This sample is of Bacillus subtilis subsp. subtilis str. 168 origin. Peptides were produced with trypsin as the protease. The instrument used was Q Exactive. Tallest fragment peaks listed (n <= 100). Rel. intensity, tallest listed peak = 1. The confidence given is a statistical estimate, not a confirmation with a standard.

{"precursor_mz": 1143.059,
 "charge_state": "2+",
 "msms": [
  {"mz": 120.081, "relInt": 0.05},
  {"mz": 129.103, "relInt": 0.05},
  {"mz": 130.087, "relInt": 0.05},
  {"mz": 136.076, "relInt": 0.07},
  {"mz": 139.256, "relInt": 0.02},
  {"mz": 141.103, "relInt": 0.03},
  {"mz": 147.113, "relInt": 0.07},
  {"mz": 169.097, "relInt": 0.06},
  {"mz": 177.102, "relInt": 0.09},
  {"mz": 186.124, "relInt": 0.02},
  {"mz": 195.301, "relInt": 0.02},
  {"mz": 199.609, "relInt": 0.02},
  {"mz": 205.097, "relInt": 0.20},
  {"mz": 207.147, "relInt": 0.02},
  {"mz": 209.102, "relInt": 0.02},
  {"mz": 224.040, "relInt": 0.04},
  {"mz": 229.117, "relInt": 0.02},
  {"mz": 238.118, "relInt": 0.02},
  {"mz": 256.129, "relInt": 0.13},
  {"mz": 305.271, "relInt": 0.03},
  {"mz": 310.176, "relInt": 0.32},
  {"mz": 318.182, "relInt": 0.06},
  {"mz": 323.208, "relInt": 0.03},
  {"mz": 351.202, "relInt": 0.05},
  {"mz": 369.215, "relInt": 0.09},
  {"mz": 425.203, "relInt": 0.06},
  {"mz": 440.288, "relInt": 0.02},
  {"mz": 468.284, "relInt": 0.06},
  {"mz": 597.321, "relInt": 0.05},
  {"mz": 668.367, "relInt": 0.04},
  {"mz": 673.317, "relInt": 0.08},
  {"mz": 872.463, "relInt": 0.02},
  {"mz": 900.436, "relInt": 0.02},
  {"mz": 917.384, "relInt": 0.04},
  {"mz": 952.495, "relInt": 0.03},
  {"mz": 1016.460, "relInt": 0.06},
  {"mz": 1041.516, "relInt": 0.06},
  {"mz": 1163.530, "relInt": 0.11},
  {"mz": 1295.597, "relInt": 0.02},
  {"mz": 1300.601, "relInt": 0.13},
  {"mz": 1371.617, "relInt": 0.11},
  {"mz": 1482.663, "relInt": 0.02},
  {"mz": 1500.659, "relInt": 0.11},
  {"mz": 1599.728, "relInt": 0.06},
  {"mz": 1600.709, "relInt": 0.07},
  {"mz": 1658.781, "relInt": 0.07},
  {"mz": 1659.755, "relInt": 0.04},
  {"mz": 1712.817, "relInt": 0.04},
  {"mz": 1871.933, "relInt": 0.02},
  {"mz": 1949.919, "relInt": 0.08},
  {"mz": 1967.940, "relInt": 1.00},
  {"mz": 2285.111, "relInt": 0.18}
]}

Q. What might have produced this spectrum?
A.
1. GFIPASLVEAHFVEDFTDYK | secure, 99%

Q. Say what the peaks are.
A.
ion	m/z
imm. F	120.081
y1-H2O	129.103
y1-NH3	130.087
imm. Y	136.076
PA-CO internal	141.103
y1	147.113
PA internal	169.097
a2	177.102
b2	205.097
AH internal	209.102
VE internal	229.117
PAS-H2O internal	238.118
PAS internal	256.129
y2	310.176
b3	318.182
IPAS internal	369.215
y3	425.203
PASLV internal	468.284
PASLVE internal	597.321
b7-H2O	668.367
y5	673.317
y15(2+)	900.436
y7	917.384
y8	1016.460
y9	1163.530
y10	1300.601
y11	1371.617
y12-H2O	1482.663
y12	1500.659
y13	1599.728
y14	1712.817
y17-H2O	1949.919
y17	1967.940
precursor	2285.111

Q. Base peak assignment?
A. The peak at m/z 1967.940 is assigned to y17, which represents the last 17 residues (PASLVEAHFVEDFTDYK), charge 1+.

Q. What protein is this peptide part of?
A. Small ribosomal subunit protein bS1 homolog (ypfD, P38494), residues 125 to 144.

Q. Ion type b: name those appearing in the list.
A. b2 and b3.